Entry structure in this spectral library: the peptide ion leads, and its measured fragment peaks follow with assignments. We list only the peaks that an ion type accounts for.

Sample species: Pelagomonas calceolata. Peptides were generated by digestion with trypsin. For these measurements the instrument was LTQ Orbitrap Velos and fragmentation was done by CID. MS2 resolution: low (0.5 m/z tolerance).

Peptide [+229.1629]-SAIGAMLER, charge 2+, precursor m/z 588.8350
175.05(2088) [y1]
287.10(1194) [y2-NH3]
289.18(1143) [a1]
317.17(2959) [b1]
360.39(1431) [a2]
388.26(4653) [b2]
389.17(727) [b2 isotope]
400.21(1167) [y3-NH3]
473.28(2839) [a3]
501.34(4130) [b3]
502.29(875) [b3 isotope]
548.30(853) [y4]
558.28(3940) [b4]
601.41(836) [a5 or y5-H2O]
619.40(912) [y5]
629.38(9545) [b5]
630.40(2573) [b5 isotope]
676.35(5644) [y6]
677.38(1562) [y6 isotope]
760.45(9999) [b6]
761.47(3503) [b6 isotope]
789.45(2556) [y7]
790.45(1009) [y7 isotope]
860.52(3454) [y8]
861.49(1560) [y8 isotope]
873.51(5146) [b7]
874.57(1797) [b7 isotope]
1002.57(6352) [b8]
1003.63(3222) [b8 isotope]
P(correct): 99%

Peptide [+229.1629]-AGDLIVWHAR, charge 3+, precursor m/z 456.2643
159.10(677) [W immonium]
175.18(370) [y1]
192.12(520) [y3²⁺]
246.14(1227) [y2]
285.17(2536) [y4²⁺]
334.68(4289) [y5²⁺]
383.20(5131) [y3]
384.23(1008) [y3 isotope]
391.50(1010) [y6²⁺]
399.74(228) [b6²⁺]
473.26(3120) [b3]
474.32(713) [b3 isotope]
492.77(353) [b7²⁺]
561.51(1238) [b8²⁺]
569.30(9999) [y4]
570.28(3059) [y4 isotope]
586.38(7138) [b4]
587.35(2048) [b4 isotope]
597.02(729) [b9²⁺]
668.40(6640) [y5]
669.38(2208) [y5 isotope]
699.44(6718) [b5]
700.40(1987) [b5 isotope]
781.49(228) [y6]
798.52(1968) [b6]
799.55(829) [b6 isotope]
984.65(258) [b7]
P(correct): 99%

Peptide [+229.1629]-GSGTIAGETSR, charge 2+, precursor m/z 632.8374
245.11(692) [y2-NH3]
287.13(1453) [b1]
346.19(3136) [a2 or y3-NH3]
363.19(6486) [y3]
364.18(1621) [y3 isotope]
374.22(1599) [b2]
431.22(1519) [b3]
504.31(2404) [a4]
514.27(2762) [b4-H2O]
515.23(1024) [b4-H2O isotope]
532.32(8112) [b4]
533.30(2019) [b4 isotope]
549.28(2075) [y5]
550.24(829) [y5 isotope]
645.40(6127) [b5]
646.41(2313) [b5 isotope]
716.49(7977) [b6]
717.46(2713) [b6 isotope]
733.42(2324) [y7]
734.43(709) [y7 isotope]
773.48(4241) [b7]
774.44(1449) [b7 isotope]
834.42(857) [y8]
874.50(1883) [y9-NH3 or a8]
891.49(2120) [y9]
892.46(981) [y9 isotope]
902.49(9999) [b8]
903.52(4090) [b8 isotope]
978.50(1676) [y10]
979.55(730) [y10 isotope]
1003.59(2136) [b9]
1004.61(1177) [b9 isotope]
1062.65(722) [a10]
1072.55(1063) [b10-H2O]
1073.52(663) [b10-H2O isotope]
1090.57(3217) [b10]
1091.52(1253) [b10 isotope]
P(correct): 99%